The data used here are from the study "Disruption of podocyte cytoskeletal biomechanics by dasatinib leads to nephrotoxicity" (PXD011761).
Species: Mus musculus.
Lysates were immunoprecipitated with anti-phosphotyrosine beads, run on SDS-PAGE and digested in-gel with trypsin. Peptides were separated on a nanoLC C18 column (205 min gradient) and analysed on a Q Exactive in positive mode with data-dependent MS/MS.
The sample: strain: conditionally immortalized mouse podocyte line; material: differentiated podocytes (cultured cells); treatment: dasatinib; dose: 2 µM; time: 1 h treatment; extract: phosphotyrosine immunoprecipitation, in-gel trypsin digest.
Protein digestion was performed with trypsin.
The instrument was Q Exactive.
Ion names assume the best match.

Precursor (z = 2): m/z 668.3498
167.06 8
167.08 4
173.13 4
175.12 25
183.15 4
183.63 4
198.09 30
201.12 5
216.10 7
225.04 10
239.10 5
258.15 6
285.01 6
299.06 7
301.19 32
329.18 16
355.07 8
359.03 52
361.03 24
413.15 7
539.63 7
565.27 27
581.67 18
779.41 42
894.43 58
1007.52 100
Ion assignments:
y1 175.12
b3-H2O 198.09
b3 216.10
internal SGI 258.15
a4 301.19
b4 329.18
y4 565.27
y6 779.41
y7 894.43
y8 1007.52
Putative peptide: ASGIIDTLFQDR, very strong
PTMs: none | Elemental formula: C58H94N16O20 | Calculated monoisotopic mass: 1334.6830 Da | Mass error: +1.5 ppm | Intensity explained: 67% | Backbone bonds with an ion: 6 of 11 | Organism: Mus musculus | Order not shown by the fragments: A1-G3, T7-L8, F9-D11